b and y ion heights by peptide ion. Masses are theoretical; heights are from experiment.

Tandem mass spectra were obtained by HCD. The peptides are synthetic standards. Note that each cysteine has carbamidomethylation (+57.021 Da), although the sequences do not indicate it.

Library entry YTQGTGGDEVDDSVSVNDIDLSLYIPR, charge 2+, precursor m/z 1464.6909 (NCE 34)
1. 175.119	20 y1
2. 265.118	6 b2
3. 272.172	100 y2
4. 385.256	34 y3
5. 548.319	31 y4
6. 661.403	18 y5
7. 748.435	35 y6
8. 861.519	48 y7
9. 976.546	34 y8
10. 1089.630	26 y9
11. 1204.657	11 y10
12. 1318.700	36 y11
13. 1417.769	11 y12
14. 1504.801	41 y13
15. 1603.869	6 y14
16. 1690.901	7 y15
17. 1920.955	9 y17

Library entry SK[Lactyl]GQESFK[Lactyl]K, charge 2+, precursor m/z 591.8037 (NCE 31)
1. 147.113	17 y1
2. 288.155	47 b2
3. 345.177	14 b3
4. 347.229	24 y2
5. 419.719	1 y6^2+
6. 448.230	1 y7^2+
7. 473.235	3 b4
8. 494.297	10 y3
9. 548.288	8 y8^2+
10. 581.329	20 y4
11. 602.278	2 b5
12. 689.310	1 b6
13. 710.372	17 y5
14. 836.378	1 b7
15. 838.430	6 y6
16. 895.452	100 y7
17. 1036.495	1 b8
18. 1095.568	1 y8

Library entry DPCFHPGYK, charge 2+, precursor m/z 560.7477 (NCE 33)
1. 147.113	20 y1
2. 213.087	10 b2
3. 310.176	10 y2
4. 367.198	12 y3
5. 373.118	17 b3
6. 406.163	2 b7^2+
7. 454.708	11 y7^2+
8. 464.250	100 y4
9. 503.234	55 y8^2+
10. 520.186	3 b4
11. 601.309	17 y5
12. 657.245	7 b5
13. 748.378	27 y6
14. 811.319	2 b7
15. 908.408	45 y7
16. 974.383	2 b8
17. 1005.461	4 y8

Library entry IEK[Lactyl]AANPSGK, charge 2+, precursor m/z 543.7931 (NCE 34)
1. 147.113	16 y1
2. 204.134	15 y2
3. 243.134	24 b2
4. 291.166	9 y3
5. 388.219	88 y4
6. 422.730	17 y8^2+
7. 443.250	21 b3
8. 487.251	8 y9^2+
9. 502.262	23 y5
10. 514.287	4 b4
11. 573.299	53 y6
12. 644.336	100 y7
13. 844.452	84 y8
14. 973.495	28 y9

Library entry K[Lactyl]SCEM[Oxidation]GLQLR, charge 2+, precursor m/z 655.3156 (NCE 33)
1. 175.119	67 y1
2. 288.155	54 b2
3. 288.203	37 y2
4. 416.262	57 y3
5. 529.346	12 y4
6. 586.367	100 y5
7. 733.403	53 y6
8. 781.286	4 b6
9. 862.445	50 y7